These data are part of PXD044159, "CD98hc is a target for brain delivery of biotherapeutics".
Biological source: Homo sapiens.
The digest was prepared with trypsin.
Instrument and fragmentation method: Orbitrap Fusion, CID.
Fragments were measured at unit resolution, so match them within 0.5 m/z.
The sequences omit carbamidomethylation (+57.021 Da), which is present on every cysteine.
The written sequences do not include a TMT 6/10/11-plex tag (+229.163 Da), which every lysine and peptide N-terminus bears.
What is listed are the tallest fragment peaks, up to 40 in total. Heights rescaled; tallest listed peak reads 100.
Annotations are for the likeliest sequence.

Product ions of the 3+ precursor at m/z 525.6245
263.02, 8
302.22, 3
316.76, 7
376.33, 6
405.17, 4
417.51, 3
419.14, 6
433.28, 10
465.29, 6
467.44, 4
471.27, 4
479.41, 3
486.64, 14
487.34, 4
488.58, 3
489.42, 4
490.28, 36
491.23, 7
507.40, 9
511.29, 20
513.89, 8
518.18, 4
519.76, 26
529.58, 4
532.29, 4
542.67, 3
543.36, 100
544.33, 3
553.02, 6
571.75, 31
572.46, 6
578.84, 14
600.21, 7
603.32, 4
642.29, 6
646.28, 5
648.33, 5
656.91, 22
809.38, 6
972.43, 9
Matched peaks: y4^2+ 302.22, y1 376.33, b5^2+ 405.17, y2 433.28, b6^2+ 486.64, y3 490.28, y3 isotope 491.23, y7^2+ 513.89, precursor-18^3+ 519.76, b7^2+ 543.36, b8^2+ or y8^2+ 571.75, y4 603.32, b5 809.38, b6 972.43
Call: GFDLM(ox)YIGGK (prob. 0.99)
Modified residues: oxidation on M5 | Chemical formula: C67[13C]8H117N13[15N]2O19S | Calculated monoisotopic mass: 1573.8580 Da | Precursor error: -4.0 ppm | Matched intensity: 61% | Cleavages seen: 6 of 9 | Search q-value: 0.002 | Protein match: Nephronectin (NPNT, Q6UXI9) | Observed mass: 1573.852 Da | Order taken from the database: G1-D3, L4-M5